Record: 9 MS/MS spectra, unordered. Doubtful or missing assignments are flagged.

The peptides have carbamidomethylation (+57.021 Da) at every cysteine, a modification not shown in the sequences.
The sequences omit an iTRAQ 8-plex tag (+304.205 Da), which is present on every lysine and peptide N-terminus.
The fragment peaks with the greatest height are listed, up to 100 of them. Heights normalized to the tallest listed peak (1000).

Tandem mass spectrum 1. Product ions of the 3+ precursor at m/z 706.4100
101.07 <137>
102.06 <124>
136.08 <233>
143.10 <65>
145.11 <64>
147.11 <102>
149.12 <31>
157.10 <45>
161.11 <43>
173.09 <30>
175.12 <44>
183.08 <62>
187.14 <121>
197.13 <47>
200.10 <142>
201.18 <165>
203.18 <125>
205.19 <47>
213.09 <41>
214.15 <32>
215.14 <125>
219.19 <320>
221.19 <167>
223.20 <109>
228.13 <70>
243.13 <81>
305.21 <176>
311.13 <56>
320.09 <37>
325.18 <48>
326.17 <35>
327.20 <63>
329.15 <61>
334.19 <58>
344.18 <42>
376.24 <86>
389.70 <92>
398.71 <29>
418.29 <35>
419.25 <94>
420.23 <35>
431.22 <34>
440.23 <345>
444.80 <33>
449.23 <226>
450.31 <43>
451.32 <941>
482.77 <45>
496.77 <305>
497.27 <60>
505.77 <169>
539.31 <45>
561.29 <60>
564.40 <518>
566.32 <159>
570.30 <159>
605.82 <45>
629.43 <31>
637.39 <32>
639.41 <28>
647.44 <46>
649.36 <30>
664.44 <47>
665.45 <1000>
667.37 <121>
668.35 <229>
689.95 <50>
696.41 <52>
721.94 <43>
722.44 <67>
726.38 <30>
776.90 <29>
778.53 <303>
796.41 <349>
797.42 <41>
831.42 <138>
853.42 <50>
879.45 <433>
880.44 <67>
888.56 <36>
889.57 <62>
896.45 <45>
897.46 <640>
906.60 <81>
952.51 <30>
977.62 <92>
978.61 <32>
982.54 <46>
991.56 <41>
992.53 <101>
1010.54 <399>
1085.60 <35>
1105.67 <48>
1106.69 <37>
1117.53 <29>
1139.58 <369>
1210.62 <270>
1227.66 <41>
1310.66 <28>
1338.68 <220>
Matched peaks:
451.32: y1 +K
564.40: y2 +L
665.45: y3 +T
778.53: y4 +I
906.60: y5 +Q
977.62: y6 +A
419.25: b1 +N
566.32: b2 +F
667.37: b3 +T
796.41: b4 +E
897.46: b5 +T
1010.54: b6 +I
1139.58: b7 +E
1210.62: b8 +A
1338.68: b9 +Q
647.44: y3-H2O
889.57: y5-NH3
444.80: y5-H2O²⁺
649.36: b3-H2O
879.45: b5-H2O
880.44: b5-NH3
992.53: b6-H2O
982.54: a6
187.14: int TI-CO
197.13: int TI-H2O
200.10: int AQ
215.14: int TI
243.13: int IE
311.13: int EAQ-H2O
329.15: int EAQ
101.07: immonium Q
102.06: immonium E
305.21: whole tag
Rank 1: NFTETIEAQITLK as its M+1 isotope
Match probability: 0.99
Alternatives: none found
Calculated mass: 2115.2037 Da
Explained intensity: 59%
Source protein: Ribosomal protein (PTTT1_LOCUS25626, A0A8J9X2Z5)
Neutral mass: 2116.208 Da (M+1 peak)

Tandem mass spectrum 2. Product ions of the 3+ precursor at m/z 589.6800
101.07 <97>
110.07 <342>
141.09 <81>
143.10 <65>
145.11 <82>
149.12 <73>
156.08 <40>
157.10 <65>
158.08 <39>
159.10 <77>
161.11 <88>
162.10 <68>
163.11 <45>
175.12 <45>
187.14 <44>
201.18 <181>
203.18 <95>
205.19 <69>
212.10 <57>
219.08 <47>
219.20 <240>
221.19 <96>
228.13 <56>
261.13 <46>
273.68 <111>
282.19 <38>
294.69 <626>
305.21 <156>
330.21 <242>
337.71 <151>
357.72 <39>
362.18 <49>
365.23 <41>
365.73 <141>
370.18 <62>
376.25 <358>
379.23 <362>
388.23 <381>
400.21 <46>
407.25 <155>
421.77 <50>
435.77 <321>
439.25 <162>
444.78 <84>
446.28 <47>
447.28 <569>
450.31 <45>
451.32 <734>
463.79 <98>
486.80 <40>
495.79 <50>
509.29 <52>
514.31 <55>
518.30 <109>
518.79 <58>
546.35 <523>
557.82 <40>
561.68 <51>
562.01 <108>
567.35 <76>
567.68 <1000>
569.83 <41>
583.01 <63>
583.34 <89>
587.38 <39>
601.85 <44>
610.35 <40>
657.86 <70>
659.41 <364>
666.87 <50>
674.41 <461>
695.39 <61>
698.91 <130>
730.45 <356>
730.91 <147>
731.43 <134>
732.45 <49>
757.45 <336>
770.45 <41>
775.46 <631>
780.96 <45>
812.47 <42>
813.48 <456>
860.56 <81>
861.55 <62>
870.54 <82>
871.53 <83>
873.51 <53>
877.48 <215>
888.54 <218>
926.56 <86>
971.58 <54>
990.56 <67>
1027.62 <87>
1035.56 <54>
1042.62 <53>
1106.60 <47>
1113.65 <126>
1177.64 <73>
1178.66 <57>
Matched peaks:
451.32: y1 +K
294.69: y2²⁺ +H
659.41: y3 +A
330.21: y3²⁺
730.45: y4 +A
365.73: y4²⁺
877.48: y5 +M[Oxidation]
439.25: y5²⁺
990.56: y6 +I
495.79: y6²⁺
610.35: y8²⁺ +QT
695.39: y10²⁺ +AV
376.25: b1 +A
447.28: b2 +A
546.35: b3 +V
674.41: b4 +Q
775.46: b5 +T
888.54: b6 +I
1035.56: b7 +M[Oxidation]
1106.60: b8 +A
1177.64: b9 +A
657.86: b10²⁺ +H
813.48: y5-CH4SO
407.25: y5-CH4SO²⁺
926.56: y6-CH4SO
463.79: y6-CH4SO²⁺
757.45: b5-H2O
971.58: b7-CH4SO
1042.62: b8-CH4SO
1113.65: b9-CH4SO
567.68: prec-CH4SO³⁺
583.01: prec-H2O³⁺
583.34: prec-NH3³⁺
219.08: int M[Oxidation]A
228.13: int VQ
261.13: int IM[Oxidation]
400.21: int AVQT
101.07: immonium Q
110.07: immonium H
305.21: whole tag
Rank 1: AAVQTIM[Oxidation]AAHK as its M+2 isotope
Match probability: 0.99
Alternatives: none found
Calculated mass: 1764.0177 Da
Explained intensity: 64%
Source protein: non-specific serine/threonine protein kinase (chk2, B7FUM9)
Neutral mass: 1766.018 Da (M+2 peak)

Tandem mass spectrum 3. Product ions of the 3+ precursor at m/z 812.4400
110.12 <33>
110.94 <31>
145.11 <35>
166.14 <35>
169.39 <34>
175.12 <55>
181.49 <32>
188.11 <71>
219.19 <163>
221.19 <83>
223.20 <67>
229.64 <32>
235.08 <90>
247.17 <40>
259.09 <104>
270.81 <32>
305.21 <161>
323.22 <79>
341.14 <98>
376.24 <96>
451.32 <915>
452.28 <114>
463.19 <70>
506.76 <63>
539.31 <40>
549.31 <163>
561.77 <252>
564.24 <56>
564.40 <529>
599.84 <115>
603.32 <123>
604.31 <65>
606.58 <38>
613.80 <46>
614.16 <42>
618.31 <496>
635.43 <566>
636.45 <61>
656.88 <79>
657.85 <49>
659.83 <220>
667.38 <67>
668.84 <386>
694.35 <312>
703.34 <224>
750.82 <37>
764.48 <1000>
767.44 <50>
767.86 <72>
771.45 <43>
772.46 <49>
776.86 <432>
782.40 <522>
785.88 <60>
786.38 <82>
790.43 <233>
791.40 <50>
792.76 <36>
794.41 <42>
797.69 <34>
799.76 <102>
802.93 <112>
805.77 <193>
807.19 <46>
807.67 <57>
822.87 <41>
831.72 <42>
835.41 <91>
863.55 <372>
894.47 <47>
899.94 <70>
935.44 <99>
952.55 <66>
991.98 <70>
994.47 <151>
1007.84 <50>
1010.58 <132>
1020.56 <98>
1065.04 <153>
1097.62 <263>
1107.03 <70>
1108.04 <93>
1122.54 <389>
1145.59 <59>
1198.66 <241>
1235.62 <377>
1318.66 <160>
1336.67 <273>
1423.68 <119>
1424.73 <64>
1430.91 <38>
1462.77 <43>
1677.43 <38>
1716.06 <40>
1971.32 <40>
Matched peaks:
451.32: y1 +K
564.40: y2 +L
635.43: y3 +A
764.48: y4 +E
863.55: y5 +V
1010.58: y6 +M[Oxidation]
1097.62: y7 +S
549.31: y7²⁺
1198.66: y8 +T
599.84: y8²⁺
452.28: b1 +F
539.31: b2 +S
667.38: b4 +GA
782.40: b5 +D
994.47: b7 +PN[Deamidated]
1122.54: b8 +Q
1235.62: b9 +L
1336.67: b10 +T
1423.68: b11 +S
1318.66: b10-H2O
790.43: prec-CH4SO³⁺
805.77: prec-H2O³⁺
235.08: int SM[Oxidation]
341.14: int PN[Deamidated]Q
Rank 1: FSGADPN[Deamidated]QLTSM[Oxidation]VEALK as its M+2 isotope
Match probability: 0.90
Alternatives: none found
Calculated mass: 2432.2719 Da
Explained intensity: 53%
Source protein: Thioredoxin domain-containing protein (PTTT1_LOCUS1721, A0A8J9SUH8)
Neutral mass: 2434.298 Da (M+2 peak)

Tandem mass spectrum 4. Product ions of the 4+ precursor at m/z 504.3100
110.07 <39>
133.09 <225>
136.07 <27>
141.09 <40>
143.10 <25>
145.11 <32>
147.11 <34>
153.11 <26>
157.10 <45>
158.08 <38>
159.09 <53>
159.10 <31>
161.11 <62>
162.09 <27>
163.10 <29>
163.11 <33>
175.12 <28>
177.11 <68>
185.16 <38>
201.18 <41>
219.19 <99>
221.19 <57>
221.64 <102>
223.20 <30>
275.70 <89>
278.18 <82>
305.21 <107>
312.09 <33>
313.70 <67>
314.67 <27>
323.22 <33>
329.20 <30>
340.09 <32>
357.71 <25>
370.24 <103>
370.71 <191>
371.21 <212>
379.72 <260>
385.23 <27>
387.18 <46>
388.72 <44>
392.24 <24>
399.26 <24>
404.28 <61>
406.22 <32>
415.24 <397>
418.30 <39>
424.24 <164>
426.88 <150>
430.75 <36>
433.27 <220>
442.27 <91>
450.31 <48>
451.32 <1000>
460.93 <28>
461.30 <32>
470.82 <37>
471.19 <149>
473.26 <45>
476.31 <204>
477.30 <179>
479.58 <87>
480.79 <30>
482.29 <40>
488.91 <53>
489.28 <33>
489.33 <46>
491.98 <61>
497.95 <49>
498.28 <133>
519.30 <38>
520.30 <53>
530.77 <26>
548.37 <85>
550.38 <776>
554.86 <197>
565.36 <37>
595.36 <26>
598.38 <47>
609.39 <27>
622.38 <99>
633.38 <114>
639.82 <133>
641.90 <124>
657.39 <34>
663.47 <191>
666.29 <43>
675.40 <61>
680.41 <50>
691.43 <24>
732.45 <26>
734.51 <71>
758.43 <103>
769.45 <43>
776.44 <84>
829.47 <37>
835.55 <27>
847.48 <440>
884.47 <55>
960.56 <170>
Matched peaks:
451.32: y1 +K
548.37: y2 +P
680.41: y6²⁺
442.27: b1 +H
221.64: b1²⁺
278.18: b2²⁺ +L
769.45: b4 +VD
385.23: b4²⁺
110.07: immonium H
136.07: immonium Y
305.21: whole tag
Rank 1: HLVDTYKPK as its M+1 isotope
Match probability: 0.98
Alternatives: none found
Calculated mass: 2012.2187 Da
Explained intensity: 18%
Source protein: Acyl-CoA dehydrogenase/oxidase N-terminal domain-containing protein (PTTT1_LOCUS48436, A0A8J9SFM7)
Neutral mass: 2013.211 Da (M+1 peak)

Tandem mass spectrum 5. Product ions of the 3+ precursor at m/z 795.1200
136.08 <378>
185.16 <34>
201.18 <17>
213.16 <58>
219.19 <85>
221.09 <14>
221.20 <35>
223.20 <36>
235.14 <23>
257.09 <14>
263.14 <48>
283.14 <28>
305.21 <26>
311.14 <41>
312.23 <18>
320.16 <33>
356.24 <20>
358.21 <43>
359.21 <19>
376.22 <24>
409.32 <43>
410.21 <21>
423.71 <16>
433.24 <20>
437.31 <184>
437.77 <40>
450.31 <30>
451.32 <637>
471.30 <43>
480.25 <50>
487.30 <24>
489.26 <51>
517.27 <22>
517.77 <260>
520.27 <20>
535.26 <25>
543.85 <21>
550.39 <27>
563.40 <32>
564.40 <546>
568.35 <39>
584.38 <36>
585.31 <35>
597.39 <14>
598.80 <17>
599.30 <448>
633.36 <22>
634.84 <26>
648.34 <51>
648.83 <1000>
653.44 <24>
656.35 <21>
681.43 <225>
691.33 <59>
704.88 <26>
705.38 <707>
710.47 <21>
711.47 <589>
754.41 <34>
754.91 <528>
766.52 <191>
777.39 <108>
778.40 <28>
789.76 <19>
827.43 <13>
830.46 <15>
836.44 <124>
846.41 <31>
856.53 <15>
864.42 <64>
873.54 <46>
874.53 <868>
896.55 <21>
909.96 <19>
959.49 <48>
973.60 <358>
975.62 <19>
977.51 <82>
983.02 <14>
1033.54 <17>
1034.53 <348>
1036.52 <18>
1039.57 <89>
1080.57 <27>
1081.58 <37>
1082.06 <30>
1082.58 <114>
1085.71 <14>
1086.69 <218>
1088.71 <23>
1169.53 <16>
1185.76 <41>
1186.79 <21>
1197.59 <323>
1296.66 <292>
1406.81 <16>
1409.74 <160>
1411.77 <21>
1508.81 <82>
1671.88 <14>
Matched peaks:
451.32: y1 +K
564.40: y2 +L
711.47: y3 +F
356.24: y3²⁺
874.53: y4 +Y
437.77: y4²⁺
973.60: y5 +V
487.30: y5²⁺
1086.69: y6 +L
543.85: y6²⁺
1185.76: y7 +V
535.26: b2 +DD
648.34: b3 +L
777.39: b4 +E
864.42: b5 +S
977.51: b6 +I
1034.53: b7 +G
1197.59: b8 +Y
1296.66: b9 +V
1409.74: b10 +L
1508.81: b11 +V
1671.88: b12 +Y
846.41: b5-H2O
959.49: b6-H2O
185.16: int VL-CO
213.16: int VL
221.09: int GY
235.14: int YV-CO
263.14: int YV
283.14: int YF-CO
311.14: int YF
320.16: int GYV
376.22: int YVL
410.21: int VYF
433.24: int IGYV
136.08: immonium Y
305.21: whole tag
Rank 1: DDLESIGYVLVYFLK as its M+1 isotope
Match probability: 0.99
Alternatives: none found
Calculated mass: 2381.3344 Da
Explained intensity: 52%
Source protein: Casein kinase I (PTTT1_LOCUS18465, A0A8J9X3Z2)
Neutral mass: 2382.338 Da (M+1 peak)

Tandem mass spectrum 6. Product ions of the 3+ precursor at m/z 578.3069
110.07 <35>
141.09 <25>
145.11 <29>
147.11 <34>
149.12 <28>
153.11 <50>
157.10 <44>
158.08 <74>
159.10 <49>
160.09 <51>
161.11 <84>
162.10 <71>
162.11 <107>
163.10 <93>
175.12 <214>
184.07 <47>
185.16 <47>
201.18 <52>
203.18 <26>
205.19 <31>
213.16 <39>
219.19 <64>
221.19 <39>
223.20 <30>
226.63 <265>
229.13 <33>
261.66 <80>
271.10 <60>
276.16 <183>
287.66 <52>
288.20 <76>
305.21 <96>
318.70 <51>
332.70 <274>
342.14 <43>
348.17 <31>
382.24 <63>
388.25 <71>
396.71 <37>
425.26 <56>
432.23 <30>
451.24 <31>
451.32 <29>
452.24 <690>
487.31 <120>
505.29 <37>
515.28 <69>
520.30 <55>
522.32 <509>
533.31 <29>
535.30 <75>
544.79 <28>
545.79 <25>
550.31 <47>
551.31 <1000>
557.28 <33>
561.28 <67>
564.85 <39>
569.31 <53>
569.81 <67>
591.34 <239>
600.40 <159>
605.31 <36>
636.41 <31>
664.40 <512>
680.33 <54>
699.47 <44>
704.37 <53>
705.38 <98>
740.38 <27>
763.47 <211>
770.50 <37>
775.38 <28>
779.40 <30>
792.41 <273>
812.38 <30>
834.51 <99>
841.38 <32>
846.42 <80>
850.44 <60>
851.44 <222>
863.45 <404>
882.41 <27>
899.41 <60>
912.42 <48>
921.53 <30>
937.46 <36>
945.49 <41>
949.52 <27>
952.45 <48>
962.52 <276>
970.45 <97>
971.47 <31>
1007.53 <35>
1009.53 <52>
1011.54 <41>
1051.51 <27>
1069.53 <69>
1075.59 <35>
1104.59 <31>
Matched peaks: -
Rank 1: unknown
Neutral mass: 1731.899 Da

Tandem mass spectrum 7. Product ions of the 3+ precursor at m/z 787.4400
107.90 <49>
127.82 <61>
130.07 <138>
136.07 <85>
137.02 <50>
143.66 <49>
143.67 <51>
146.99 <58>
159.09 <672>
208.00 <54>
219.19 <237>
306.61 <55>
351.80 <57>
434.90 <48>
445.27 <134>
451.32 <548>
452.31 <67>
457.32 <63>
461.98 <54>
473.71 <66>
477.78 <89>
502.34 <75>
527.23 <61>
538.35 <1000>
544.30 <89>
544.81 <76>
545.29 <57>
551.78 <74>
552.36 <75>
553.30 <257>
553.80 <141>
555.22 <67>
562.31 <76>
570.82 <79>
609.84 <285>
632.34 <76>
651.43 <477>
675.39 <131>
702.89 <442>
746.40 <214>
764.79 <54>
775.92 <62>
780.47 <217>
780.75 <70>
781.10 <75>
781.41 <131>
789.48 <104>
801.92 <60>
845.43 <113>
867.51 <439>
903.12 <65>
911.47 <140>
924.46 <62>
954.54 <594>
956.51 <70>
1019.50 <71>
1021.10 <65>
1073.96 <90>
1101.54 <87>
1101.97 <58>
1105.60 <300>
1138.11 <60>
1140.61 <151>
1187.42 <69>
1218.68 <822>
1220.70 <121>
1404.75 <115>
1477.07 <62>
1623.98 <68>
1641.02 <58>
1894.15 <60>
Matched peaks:
451.32: y1 +K
538.35: y2 +S
651.43: y3 +L
780.47: y4 +E
867.51: y5 +S
954.54: y6 +S
1140.61: y7 +W
570.82: y7²⁺
562.31: b2 +EQ
675.39: b3 +I
1105.60: b7
1218.68: b8 +L
1404.75: b9 +W
544.30: b2-H2O
545.29: b2-NH3
781.10: prec-NH3³⁺
159.09: immonium W
Rank 1: EQILTTN[Deamidated]LWSSELSK as its M+2 isotope
Match probability: 0.90
Alternatives: none found
Calculated mass: 2357.2940 Da
Explained intensity: 53%
Source protein: UDP-glucose 6-dehydrogenase (PTTT1_LOCUS43523, A0A8J9SGH1)
Neutral mass: 2359.298 Da (M+2 peak)

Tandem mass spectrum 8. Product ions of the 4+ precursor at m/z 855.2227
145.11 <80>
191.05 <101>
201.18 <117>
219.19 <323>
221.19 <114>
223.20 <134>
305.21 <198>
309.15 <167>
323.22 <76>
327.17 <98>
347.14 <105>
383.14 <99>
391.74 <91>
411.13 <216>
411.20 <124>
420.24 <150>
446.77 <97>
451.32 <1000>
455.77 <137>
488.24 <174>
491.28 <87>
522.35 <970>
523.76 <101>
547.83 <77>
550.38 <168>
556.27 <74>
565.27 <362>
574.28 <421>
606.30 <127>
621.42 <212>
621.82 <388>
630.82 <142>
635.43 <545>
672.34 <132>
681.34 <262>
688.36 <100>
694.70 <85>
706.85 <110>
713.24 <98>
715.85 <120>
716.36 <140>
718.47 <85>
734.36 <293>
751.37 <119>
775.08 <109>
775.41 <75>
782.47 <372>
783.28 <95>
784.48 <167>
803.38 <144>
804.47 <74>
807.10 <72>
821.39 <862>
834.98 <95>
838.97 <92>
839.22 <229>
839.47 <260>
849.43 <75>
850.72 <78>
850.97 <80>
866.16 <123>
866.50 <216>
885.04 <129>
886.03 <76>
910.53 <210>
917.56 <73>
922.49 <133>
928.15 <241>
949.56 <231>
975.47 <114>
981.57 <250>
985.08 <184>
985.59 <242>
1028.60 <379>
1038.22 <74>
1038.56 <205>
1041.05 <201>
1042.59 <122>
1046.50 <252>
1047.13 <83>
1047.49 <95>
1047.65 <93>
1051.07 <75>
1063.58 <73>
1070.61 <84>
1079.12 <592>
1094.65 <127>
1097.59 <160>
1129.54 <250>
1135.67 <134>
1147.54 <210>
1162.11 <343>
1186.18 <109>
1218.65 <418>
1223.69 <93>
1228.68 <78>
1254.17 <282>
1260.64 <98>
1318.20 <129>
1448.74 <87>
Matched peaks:
451.32: y1 +K
522.35: y2 +A
635.43: y3 +L
782.47: y4 +M[Oxidation]
391.74: y4²⁺
910.53: y5 +Q
455.77: y5²⁺
981.57: y6 +A
491.28: y6²⁺
1094.65: y7 +I
547.83: y7²⁺
1223.69: y8 +E
885.04: y10²⁺ +KL
949.56: y11²⁺ +E
985.08: y12²⁺ +A
1028.60: y13²⁺ +S
1079.12: y14²⁺ +T
1135.67: y15²⁺ +L
1186.18: y16²⁺ +T
866.16: y19³⁺ +PGA
420.24: b1 +D
606.30: b3 +GE
734.36: b4 +Q
821.39: b5 +S
975.47: b7 +PG
1046.50: b8 +A
1147.54: b9 +T
1260.64: b10 +L
1041.05: b15²⁺
1097.59: b16²⁺ +L
1162.11: b17²⁺ +E
1218.65: b18²⁺ +I
1254.17: b19²⁺ +A
1318.20: b20²⁺ +Q
718.47: y4-CH4SO
917.56: y6-CH4SO
1070.61: y14-NH3²⁺
716.36: b4-H2O
803.38: b5-H2O
1129.54: b9-H2O
838.97: prec-CH4SO⁴⁺
850.72: prec-NH3⁴⁺
327.17: int PGAT
347.14: int AQM[Oxidation]
804.47: int EKLE
305.21: whole tag
839.22: prec-CH4SO⁴⁺+i
839.47: prec-CH4SO⁴⁺+2i
850.97: prec-NH3⁴⁺+i
866.50: y19³⁺+i
985.59: y12²⁺+i
Rank 1: DGEQSPGATLTSAEKLEIAQM[Oxidation]LAK as its M+1 isotope
Match probability: 0.99
Alternatives: none found
Calculated mass: 3415.8637 Da
Explained intensity: 64%
Source protein: 2-isopropylmalate synthase (PTTT1_LOCUS46617, A0A8J9SG73)
Neutral mass: 3416.862 Da (M+1 peak)

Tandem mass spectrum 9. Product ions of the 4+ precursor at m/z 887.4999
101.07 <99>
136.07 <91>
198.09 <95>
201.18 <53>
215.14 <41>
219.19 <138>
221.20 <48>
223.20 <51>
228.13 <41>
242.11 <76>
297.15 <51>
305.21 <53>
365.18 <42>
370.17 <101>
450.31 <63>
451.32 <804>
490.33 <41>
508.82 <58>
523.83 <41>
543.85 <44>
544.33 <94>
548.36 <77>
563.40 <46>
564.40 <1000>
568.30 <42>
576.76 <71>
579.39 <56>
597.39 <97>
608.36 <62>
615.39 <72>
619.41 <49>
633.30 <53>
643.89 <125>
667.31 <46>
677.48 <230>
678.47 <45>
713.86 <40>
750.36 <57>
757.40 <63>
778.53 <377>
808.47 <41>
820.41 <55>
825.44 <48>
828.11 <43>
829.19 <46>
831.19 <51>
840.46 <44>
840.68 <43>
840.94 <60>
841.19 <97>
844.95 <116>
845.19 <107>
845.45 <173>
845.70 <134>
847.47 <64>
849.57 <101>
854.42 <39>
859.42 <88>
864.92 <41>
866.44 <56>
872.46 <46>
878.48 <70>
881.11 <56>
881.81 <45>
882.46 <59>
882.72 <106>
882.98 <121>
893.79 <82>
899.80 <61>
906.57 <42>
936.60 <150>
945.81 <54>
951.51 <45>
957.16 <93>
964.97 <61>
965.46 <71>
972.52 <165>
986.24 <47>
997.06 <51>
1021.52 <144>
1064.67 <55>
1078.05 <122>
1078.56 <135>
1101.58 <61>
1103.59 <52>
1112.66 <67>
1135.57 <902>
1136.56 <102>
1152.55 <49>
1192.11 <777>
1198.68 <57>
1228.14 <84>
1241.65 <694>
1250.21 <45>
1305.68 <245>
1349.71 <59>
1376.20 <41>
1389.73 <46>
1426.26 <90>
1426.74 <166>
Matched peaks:
451.32: y1 +K
564.40: y2 +L
677.48: y3 +L
778.53: y4 +T
849.57: y5 +A
936.60: y6 +S
1064.67: y7 +Q
859.42: b4
972.52: b5 +I
1135.57: b6 +Y
964.97: b13²⁺
1021.52: b14²⁺ +I
1078.05: b15²⁺ +L
1192.11: b17²⁺ +DL
1241.65: b18²⁺ +V
1305.68: b19²⁺ +Q
523.83: y7-H2O²⁺
1376.20: b21-NH3²⁺
882.98: prec-NH3⁴⁺
215.14: int TL
228.13: int NI
101.07: immonium Q
136.07: immonium Y
305.21: whole tag
Rank 1: M[Oxidation]FPYIYSEVNNIHILDLVQSATLLK as its M+1 isotope
Match probability: 0.98
Alternatives: none found
Calculated mass: 3544.9465 Da
Explained intensity: 56%
Source protein: Small ribosomal subunit protein uS2c (rps2, A0T0E0)
Neutral mass: 3545.970 Da (M+1 peak)

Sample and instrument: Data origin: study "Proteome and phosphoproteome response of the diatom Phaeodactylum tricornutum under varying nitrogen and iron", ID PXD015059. Sample source (organism): Phaeodactylum tricornutum. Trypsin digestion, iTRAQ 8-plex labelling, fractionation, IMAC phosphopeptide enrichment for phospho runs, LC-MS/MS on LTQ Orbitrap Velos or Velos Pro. Protease: trypsin. Which instrument? LTQ Orbitrap Velos.